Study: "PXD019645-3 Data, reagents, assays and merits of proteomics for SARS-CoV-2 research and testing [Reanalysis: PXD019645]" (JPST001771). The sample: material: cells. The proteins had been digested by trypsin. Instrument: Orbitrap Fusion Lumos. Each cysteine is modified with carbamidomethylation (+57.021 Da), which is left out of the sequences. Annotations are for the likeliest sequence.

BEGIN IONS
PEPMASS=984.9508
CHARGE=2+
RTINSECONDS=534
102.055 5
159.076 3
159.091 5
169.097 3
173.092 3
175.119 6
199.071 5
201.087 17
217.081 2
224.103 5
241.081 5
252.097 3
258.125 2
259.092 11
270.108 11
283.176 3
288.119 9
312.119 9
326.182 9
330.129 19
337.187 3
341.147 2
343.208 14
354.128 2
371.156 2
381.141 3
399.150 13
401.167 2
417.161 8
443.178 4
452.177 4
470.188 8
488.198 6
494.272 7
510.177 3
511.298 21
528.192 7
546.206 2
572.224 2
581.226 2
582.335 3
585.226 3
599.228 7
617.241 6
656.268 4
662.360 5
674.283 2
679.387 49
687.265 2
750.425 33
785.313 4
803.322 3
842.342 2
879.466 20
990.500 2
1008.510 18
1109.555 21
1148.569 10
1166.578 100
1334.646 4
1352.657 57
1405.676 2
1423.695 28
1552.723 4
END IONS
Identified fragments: 175.119 (y1 +R), 343.208 (y3 +PA), 511.298 (y5 +PA), 582.335 (y6 +A), 679.387 (y7 +P), 750.425 (y8 +A), 879.466 (y9 +E), 1008.510 (y10 +E), 1109.555 (y11 +T), 1166.578 (y12 +G), 1352.657 (y13 +W), 1423.695 (y14 +A), 1552.723 (y15 +E), 217.081 (b2 +ES), 288.119 (b3 +A), 417.161 (b4 +E), 546.206 (b5 +E), 617.241 (b6 +A), 803.322 (b7 +W), 326.182 (y3-NH3), 494.272 (y5-NH3), 662.360 (y7-NH3), 990.500 (y10-H2O), 1148.569 (y12-H2O), 1334.646 (y13-H2O), 1405.676 (y14-H2O), 199.071 (b2-H2O), 270.108 (b3-H2O), 399.150 (b4-H2O), 528.192 (b5-H2O), 599.228 (b6-H2O), 785.313 (b7-H2O), 102.055 (a1), 159.076 (int SA), 169.097 (int AP), 173.092 (int AE-CO), 201.087 (int AE), 241.081 (int EE-H2O), 258.125 (int AW), 259.092 (int EE), 312.119 (int AEE-H2O), 330.129 (int AEE), 337.187 (int APAP), 401.167 (int AEEA), 159.091 (W immonium)
Leading candidate: ESAEEAWGTEEAPAPAPAR (confidence 99%)
Elemental formula: C84H125N23O32
Theoretical neutral mass: 1967.8861 Da
Explained intensity: 90%
Bond coverage: 15 of 18
Neutral mass: 1967.887 Da